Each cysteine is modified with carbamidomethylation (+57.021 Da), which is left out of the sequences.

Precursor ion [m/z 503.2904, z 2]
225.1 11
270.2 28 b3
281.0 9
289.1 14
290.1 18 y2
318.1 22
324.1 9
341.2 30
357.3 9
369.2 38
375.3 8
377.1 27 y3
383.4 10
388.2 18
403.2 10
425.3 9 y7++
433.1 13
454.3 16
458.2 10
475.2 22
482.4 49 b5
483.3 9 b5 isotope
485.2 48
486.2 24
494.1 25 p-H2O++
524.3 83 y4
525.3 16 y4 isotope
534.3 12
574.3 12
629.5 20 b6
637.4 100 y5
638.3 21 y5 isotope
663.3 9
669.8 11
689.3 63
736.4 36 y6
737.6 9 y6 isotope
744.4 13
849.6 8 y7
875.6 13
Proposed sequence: VGLVLFSDR
Conf.: 99%
Mods: none; Chemical formula: C46H76N12O13; Monoisotopic mass: 1004.5655 Da; Precursor mass error: +0.8 ppm; Intensity explained: 50%; Bond coverage: 6 of 8; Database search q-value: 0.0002; Precursor neutral mass: 1004.566 Da

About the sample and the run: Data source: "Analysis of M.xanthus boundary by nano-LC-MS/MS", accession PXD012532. The material is from Myxococcus xanthus DK 1622. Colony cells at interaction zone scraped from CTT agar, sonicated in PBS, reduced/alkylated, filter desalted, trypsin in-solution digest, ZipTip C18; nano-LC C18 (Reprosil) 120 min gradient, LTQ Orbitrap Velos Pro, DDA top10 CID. Sample details: strain: DK1622; material: colony cells from interaction zone; medium: CTT agar (1.5%); pairing: wild type with wild type (non-boundary); genotype: wild type. Proteins were proteolysed with trypsin. Fragmentation by CID; spectra measured on LTQ Orbitrap Velos. The fragment scans are low resolution (about ±0.5 m/z).